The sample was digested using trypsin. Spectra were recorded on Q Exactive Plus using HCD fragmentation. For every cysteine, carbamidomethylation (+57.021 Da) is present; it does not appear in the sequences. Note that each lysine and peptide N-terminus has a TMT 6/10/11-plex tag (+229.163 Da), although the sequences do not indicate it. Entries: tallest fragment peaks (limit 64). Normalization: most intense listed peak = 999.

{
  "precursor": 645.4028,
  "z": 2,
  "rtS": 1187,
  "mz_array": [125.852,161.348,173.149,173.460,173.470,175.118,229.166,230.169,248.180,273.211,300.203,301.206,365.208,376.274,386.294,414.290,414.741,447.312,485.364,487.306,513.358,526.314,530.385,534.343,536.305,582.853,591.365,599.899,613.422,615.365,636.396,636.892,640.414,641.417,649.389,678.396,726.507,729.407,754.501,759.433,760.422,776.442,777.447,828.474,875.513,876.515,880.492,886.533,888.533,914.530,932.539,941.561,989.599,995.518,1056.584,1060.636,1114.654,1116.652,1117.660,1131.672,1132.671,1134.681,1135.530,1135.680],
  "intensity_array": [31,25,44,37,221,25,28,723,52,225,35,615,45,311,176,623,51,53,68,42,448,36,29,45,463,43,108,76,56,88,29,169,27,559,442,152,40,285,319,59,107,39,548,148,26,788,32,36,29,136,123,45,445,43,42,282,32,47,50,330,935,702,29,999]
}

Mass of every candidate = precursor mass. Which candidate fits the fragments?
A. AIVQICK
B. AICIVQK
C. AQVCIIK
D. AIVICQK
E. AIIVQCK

Answer: A
Series b and y, matched ions: 12 for A, 6 for B, 4 for C, 8 for D and 8 for E.

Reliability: confident, 99%
Peak labels: 230.169 is intact tag, 273.211 is a1, 301.206 is b1, 376.274 is y1, 386.294 is a2, 414.290 is b2, 485.364 is a3, 513.358 is b3, 536.305 is y2, 613.422 is a4, 636.396 is precursor-H2O++, 636.892 is precursor-NH3++, 641.417 is b4, 649.389 is y3, 726.507 is a5, 754.501 is b5, 759.433 is y4-H2O, 760.422 is y4-NH3, 777.447 is y4, 876.515 is y5, 886.533 is a6, 914.530 is b6, 989.599 is y6
Looks chimeric with: VSAQNVLDTTSGSAK, charge 3, m/z 646.03; its peaks: 447.312 is y2, 487.306 is b3, 534.343 is y3, 591.365 is y4, 615.365 is b4, 678.396 is y5, 729.407 is b5, 828.474 is b6, 880.492 is y7, 941.561 is b7, 995.518 is y8, 1056.584 is b8